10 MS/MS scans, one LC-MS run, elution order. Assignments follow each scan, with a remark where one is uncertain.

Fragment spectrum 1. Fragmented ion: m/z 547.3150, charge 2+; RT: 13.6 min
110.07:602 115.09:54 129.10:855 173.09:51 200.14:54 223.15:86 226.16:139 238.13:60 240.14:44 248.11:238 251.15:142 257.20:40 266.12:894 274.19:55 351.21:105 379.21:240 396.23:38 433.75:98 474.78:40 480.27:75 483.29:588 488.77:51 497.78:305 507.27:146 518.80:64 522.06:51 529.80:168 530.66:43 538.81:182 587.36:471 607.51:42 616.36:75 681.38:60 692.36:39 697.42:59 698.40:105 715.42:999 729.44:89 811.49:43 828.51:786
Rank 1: GAHLQGGAKRV
Certainty: high
Mods: none; Formula: C46H80N18O13; Calculated monoisotopic mass: 1092.6152 Da; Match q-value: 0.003; Protein's organism: Homo sapiens
Peak annotations:
110.07 602 immonium H
115.09 54 unassigned
129.10 855 unassigned
173.09 51 unassigned
200.14 54 int AK
223.15 86 int HL-CO
226.16 139 unassigned
238.13 60 a3
240.14 44 unassigned
248.11 238 b3-H2O
251.15 142 int HL
257.20 40 unassigned
266.12 894 b3
274.19 55 y2
351.21 105 a4
379.21 240 b4
396.23 38 unassigned
433.75 98 unassigned
474.78 40 unassigned
480.27 75 b10-NH3 2+
483.29 588 y9 2+
488.77 51 b10 2+
497.78 305 unassigned
507.27 146 b5
518.80 64 unassigned
522.06 51 unassigned
529.80 168 unassigned
530.66 43 unassigned
538.81 182 p-NH3 2+
587.36 471 y6
607.51 42 unassigned
616.36 75 unassigned
681.38 60 unassigned
692.36 39 unassigned
697.42 59 unassigned
698.40 105 unassigned
715.42 999 y7
729.44 89 unassigned
811.49 43 unassigned
828.51 786 y8

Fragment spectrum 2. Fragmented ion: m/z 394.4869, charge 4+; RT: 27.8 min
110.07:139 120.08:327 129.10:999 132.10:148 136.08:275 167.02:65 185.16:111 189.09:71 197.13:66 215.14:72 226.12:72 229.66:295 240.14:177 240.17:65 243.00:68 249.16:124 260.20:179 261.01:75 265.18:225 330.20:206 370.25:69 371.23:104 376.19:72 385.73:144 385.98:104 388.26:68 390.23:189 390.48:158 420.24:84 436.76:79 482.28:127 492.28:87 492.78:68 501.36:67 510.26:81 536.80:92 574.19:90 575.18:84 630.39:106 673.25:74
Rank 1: KKVFAENKEIQKL
Certainty: high
Mods: none; Formula: C72H123N19O20; Calculated monoisotopic mass: 1573.9192 Da; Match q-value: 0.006; Protein's organism: Homo sapiens
Peak annotations:
110.07 139 unassigned
120.08 327 immonium F
129.10 999 b2 2+
132.10 148 y1
136.08 275 unassigned
167.02 65 unassigned
185.16 111 unassigned
189.09 71 unassigned
197.13 66 unassigned
215.14 72 unassigned
226.12 72 unassigned
229.66 295 unassigned
240.14 177 unassigned
240.17 65 b2-NH3
243.00 68 unassigned
249.16 124 unassigned
260.20 179 y2
261.01 75 unassigned
265.18 225 unassigned
330.20 206 unassigned
370.25 69 y3-H2O
371.23 104 y3-NH3
376.19 72 unassigned
385.73 144 unassigned
385.98 104 unassigned
388.26 68 y3
390.23 189 p-NH3 4+
390.48 158 p-NH3 4+ 13C
420.24 84 unassigned
436.76 79 y7 2+
482.28 127 unassigned
492.28 87 y8-H2O 2+
492.78 68 y8-NH3 2+
501.36 67 unassigned
510.26 81 unassigned
536.80 92 y9 2+
574.19 90 unassigned
575.18 84 unassigned
630.39 106 y5
673.25 74 unassigned

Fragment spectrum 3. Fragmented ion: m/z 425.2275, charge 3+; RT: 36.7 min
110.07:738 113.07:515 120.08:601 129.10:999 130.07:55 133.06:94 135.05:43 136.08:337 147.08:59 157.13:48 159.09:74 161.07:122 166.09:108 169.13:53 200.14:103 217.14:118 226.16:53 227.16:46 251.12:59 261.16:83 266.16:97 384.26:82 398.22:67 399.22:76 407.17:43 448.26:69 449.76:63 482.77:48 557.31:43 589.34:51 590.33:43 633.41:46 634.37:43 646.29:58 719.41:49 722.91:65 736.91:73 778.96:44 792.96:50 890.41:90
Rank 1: LAKAPFAAHGYGA
Certainty: low
Peak annotations:
110.07 738 immonium H
113.07 515 unassigned
120.08 601 immonium F
129.10 999 unassigned
130.07 55 unassigned
133.06 94 unassigned
135.05 43 unassigned
136.08 337 immonium Y
147.08 59 y2
157.13 48 a2
159.09 74 unassigned
161.07 122 unassigned
166.09 108 unassigned
169.13 53 unassigned
200.14 103 unassigned
217.14 118 unassigned
226.16 53 unassigned
227.16 46 unassigned
251.12 59 unassigned
261.16 83 unassigned
266.16 97 unassigned
384.26 82 b4
398.22 67 unassigned
399.22 76 unassigned
407.17 43 unassigned
448.26 69 unassigned
449.76 63 unassigned
482.77 48 b10 2+
557.31 43 unassigned
589.34 51 unassigned
590.33 43 unassigned
633.41 46 unassigned
634.37 43 unassigned
646.29 58 y7
719.41 49 unassigned
722.91 65 unassigned
736.91 73 unassigned
778.96 44 unassigned
792.96 50 unassigned
890.41 90 y9

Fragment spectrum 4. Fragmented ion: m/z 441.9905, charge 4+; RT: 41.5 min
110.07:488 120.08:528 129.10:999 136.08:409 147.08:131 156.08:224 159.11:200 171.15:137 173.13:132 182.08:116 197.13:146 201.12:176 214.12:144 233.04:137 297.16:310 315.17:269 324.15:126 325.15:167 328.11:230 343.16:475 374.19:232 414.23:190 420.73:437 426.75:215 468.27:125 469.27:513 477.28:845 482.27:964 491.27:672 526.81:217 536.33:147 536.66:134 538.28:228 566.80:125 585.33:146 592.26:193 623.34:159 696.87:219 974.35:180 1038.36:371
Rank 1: not identified

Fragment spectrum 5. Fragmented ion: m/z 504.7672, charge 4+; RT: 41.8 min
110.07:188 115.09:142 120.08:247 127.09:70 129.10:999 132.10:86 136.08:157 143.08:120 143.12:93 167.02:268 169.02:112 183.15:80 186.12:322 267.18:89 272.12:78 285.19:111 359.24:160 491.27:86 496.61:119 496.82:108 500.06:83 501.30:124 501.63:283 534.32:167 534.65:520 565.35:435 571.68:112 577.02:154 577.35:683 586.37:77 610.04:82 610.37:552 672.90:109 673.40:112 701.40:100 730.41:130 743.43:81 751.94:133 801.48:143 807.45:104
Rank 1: AAEMGPDSQPARPGLLLRH
Certainty: fairly high
Mods: none; Formula: C86H142N28O26S; Calculated monoisotopic mass: 2015.0371 Da; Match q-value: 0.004; Protein's organism: Homo sapiens
Peak annotations:
110.07 188 immonium H
115.09 142 a2
120.08 247 unassigned
127.09 70 unassigned
129.10 999 unassigned
132.10 86 unassigned
136.08 157 unassigned
143.08 120 b2
143.12 93 unassigned
167.02 268 unassigned
169.02 112 unassigned
183.15 80 unassigned
186.12 322 unassigned
267.18 89 unassigned
272.12 78 b3
285.19 111 unassigned
359.24 160 unassigned
491.27 86 unassigned
496.61 119 unassigned
496.82 108 unassigned
500.06 83 unassigned
501.30 124 unassigned
501.63 283 unassigned
534.32 167 unassigned
534.65 520 unassigned
565.35 435 y10 2+
571.68 112 unassigned
577.02 154 unassigned
577.35 683 unassigned
586.37 77 unassigned
610.04 82 unassigned
610.37 552 unassigned
672.90 109 y12 2+
673.40 112 y12 2+ 13C
701.40 100 unassigned
730.41 130 y13 2+
743.43 81 unassigned
751.94 133 unassigned
801.48 143 unassigned
807.45 104 y15 2+

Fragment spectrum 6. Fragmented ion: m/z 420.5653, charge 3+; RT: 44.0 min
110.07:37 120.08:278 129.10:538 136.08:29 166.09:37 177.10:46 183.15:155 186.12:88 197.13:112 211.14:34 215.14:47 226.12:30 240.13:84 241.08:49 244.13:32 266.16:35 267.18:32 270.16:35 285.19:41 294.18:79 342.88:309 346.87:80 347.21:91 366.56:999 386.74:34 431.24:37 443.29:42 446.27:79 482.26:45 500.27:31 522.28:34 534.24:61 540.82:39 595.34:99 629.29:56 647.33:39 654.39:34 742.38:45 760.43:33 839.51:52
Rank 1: EIEKILCHKF
Certainty: high
Mods: none; Formula: C58H94N14O15S; Calculated monoisotopic mass: 1258.6744 Da; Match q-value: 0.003; Protein's organism: Homo sapiens
Peak annotations:
110.07 37 immonium H
120.08 278 immonium F
129.10 538 unassigned
136.08 29 unassigned
166.09 37 y1
177.10 46 unassigned
183.15 155 unassigned
186.12 88 unassigned
197.13 112 unassigned
211.14 34 unassigned
215.14 47 a2
226.12 30 unassigned
240.13 84 unassigned
241.08 49 unassigned
244.13 32 unassigned
266.16 35 unassigned
267.18 32 unassigned
270.16 35 unassigned
285.19 41 unassigned
294.18 79 y2
342.88 309 unassigned
346.87 80 unassigned
347.21 91 unassigned
366.56 999 unassigned
386.74 34 unassigned
431.24 37 y3
443.29 42 unassigned
446.27 79 unassigned
482.26 45 b4-H2O
500.27 31 b4
522.28 34 unassigned
534.24 61 y4
540.82 39 unassigned
595.34 99 b5-H2O
629.29 56 unassigned
647.33 39 y5
654.39 34 unassigned
742.38 45 unassigned
760.43 33 y6
839.51 52 unassigned

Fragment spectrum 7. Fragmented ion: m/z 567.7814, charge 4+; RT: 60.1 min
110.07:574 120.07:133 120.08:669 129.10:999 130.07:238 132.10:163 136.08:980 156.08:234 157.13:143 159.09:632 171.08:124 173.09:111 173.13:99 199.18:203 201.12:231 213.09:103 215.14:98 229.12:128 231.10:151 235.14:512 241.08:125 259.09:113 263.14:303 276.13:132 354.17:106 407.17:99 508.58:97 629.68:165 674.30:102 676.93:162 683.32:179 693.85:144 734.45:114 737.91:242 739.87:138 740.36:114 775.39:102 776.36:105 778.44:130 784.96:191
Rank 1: unidentified

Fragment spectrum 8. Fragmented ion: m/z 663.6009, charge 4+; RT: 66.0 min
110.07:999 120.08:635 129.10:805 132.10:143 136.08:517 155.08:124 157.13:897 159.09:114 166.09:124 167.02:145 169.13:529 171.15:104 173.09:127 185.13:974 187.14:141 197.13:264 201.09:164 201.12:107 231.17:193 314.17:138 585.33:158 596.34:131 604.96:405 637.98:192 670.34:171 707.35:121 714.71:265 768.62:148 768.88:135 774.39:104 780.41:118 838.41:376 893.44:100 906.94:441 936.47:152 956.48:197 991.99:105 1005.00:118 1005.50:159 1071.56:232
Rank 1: LAEPVPGIKAEPDESNARYFHVVI
Certainty: fairly high
Mods: none; Formula: C121H187N31O36; Calculated monoisotopic mass: 2650.3755 Da; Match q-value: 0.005
Peak annotations:
110.07 999 immonium H
120.08 635 immonium F
129.10 805 unassigned
132.10 143 y1
136.08 517 immonium Y
155.08 124 int PG
157.13 897 a2
159.09 114 unassigned
166.09 124 unassigned
167.02 145 unassigned
169.13 529 int PV-CO
171.15 104 unassigned
173.09 127 int AE-CO
185.13 974 b2
187.14 141 unassigned
197.13 264 int PV
201.09 164 int AE
201.12 107 unassigned
231.17 193 y2
314.17 138 b3
585.33 158 unassigned
596.34 131 int PGIKAE
604.96 405 unassigned
637.98 192 unassigned
670.34 171 unassigned
707.35 121 unassigned
714.71 265 y19 3+
768.62 148 unassigned
768.88 135 unassigned
774.39 104 unassigned
780.41 118 unassigned
838.41 376 y14 2+
893.44 100 unassigned
906.94 441 unassigned
936.47 152 unassigned
956.48 197 unassigned
991.99 105 unassigned
1005.00 118 unassigned
1005.50 159 unassigned
1071.56 232 y19 2+

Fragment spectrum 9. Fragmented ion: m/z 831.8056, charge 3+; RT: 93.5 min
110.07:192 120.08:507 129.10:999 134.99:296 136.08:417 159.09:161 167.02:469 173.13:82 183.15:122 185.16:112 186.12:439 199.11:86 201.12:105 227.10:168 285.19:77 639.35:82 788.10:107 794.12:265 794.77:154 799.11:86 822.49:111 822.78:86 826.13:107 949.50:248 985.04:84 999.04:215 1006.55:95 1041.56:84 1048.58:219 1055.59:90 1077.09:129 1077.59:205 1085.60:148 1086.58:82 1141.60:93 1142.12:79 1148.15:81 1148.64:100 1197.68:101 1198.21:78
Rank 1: unidentified

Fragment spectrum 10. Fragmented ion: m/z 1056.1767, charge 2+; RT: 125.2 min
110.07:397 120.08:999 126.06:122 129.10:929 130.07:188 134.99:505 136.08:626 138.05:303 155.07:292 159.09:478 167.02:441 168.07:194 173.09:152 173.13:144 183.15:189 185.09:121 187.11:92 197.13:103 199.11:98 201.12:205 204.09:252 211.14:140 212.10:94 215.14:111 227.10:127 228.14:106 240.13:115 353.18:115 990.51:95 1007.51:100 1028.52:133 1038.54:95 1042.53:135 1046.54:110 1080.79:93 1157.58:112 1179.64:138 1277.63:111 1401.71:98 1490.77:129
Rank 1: unassigned

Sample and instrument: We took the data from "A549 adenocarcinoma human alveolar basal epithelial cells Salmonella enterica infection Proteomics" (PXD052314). The study's record names Escherichia coli and Homo sapiens. Sample conditions: strain: A549; material: cells. Enzyme: none (no digestion step). Which instrument and fragmentation? Orbitrap Exploris 480 and HCD.